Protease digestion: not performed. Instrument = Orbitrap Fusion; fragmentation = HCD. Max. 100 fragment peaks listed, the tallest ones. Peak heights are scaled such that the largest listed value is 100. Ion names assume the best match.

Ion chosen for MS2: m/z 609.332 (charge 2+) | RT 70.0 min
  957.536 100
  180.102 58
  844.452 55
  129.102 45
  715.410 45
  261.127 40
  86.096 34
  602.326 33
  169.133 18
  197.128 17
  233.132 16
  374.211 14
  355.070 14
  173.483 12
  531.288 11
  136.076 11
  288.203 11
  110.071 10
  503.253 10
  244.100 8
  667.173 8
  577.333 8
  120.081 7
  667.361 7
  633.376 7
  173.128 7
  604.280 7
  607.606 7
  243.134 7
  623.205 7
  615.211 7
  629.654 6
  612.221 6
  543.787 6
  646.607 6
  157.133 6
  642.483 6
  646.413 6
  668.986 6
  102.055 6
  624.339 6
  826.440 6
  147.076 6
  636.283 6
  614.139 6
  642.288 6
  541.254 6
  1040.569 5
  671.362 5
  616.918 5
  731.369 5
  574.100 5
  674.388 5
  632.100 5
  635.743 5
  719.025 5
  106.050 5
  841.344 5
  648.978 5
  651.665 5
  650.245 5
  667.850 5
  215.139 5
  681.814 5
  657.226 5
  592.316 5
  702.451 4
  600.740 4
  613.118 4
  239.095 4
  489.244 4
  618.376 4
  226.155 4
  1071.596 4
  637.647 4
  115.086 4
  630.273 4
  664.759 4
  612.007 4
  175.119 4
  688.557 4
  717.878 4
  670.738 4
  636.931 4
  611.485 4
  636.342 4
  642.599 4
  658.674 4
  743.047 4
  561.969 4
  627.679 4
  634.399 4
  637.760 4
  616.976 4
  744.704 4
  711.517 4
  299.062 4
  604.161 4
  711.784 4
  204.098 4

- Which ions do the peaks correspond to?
  288.20 (y2) | 531.29 (y4) | 602.33 (y5) | 715.41 (y6) | 844.45 (y7) | 957.54 (y8) | 261.13 (b2) | 374.21 (b3) | 503.25 (b4) | 543.79 (b9^2) | 826.44 (y7-H2O) | 1040.57 (y9-CH4SO) | 197.13 (b2-CH4SO) | 233.13 (a2) | 577.33 (prec-CH4SO^2) | 86.10 (imm. L/I) | 102.06 (imm. E)

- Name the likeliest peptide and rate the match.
  LM[+15.9949]LELAQDRL
Confidence in the match: 99%

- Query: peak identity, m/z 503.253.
  That's b4 at m/z 503.253, in other words the first 4 residues (LMLE), charge 1+.

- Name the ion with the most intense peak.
  You are looking at y8 at m/z 957.536, which corresponds to the last 8 residues (LELAQDRL), charge 1+.

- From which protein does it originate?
  Nuclear receptor subfamily 0 group B member 1 (NR0B1, P51843), residues 295 to 304.

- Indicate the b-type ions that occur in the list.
  b2, b3, b4 and b9.